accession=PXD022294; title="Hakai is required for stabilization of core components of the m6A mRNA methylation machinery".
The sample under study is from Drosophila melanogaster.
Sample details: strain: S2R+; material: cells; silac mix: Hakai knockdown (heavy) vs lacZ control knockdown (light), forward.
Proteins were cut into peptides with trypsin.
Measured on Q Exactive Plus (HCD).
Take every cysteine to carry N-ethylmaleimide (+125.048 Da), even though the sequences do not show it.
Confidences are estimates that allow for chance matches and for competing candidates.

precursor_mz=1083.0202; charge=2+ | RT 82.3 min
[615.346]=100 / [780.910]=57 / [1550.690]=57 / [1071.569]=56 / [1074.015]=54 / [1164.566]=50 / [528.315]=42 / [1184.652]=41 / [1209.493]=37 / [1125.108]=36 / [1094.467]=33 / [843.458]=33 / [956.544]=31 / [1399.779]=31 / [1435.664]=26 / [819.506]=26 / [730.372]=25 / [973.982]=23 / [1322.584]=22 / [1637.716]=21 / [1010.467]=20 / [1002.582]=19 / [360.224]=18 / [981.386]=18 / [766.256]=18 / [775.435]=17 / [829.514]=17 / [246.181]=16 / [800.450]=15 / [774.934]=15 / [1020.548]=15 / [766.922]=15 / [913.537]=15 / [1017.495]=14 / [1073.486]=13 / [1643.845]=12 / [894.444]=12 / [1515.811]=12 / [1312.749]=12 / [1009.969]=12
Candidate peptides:
1) MSSSEEDSKIDLLDSPANVK (almost certain)
PTMs: none
Theoretical neutral mass: 2164.0205 Da
Precursor error: +2.4 ppm
Backbone bonds with an ion: 15 of 19
Ion assignments:
[615.346]=100 [y6] / [780.910]=57 [none] / [1550.690]=57 [b14] / [1071.569]=56 [y10] / [1074.015]=54 [precursor-H2O++] / [1164.566]=50 [none] / [528.315]=42 [y5] / [1184.652]=41 [y11] / [1209.493]=37 [b11] / [1125.108]=36 [none] / [1094.467]=33 [b10] / [843.458]=33 [y8] / [956.544]=31 [y9] / [1399.779]=31 [y13] / [1435.664]=26 [b13] / [819.506]=26 [none] / [730.372]=25 [y7] / [973.982]=23 [y18++] / [1322.584]=22 [b12] / [1637.716]=21 [b15] / [1010.467]=20 [b19++ 13C] / [1002.582]=19 [none] / [360.224]=18 [y3] / [981.386]=18 [b9] / [766.256]=18 [b7] / [775.435]=17 [none] / [829.514]=17 [none] / [246.181]=16 [y2] / [800.450]=15 [none] / [774.934]=15 [none] / [1020.548]=15 [none] / [766.922]=15 [none] / [913.537]=15 [none] / [1017.495]=14 [y19++] / [1073.486]=13 [none] / [1643.845]=12 [y15] / [894.444]=12 [none] / [1515.811]=12 [none] / [1312.749]=12 [y12] / [1009.969]=12 [b19++]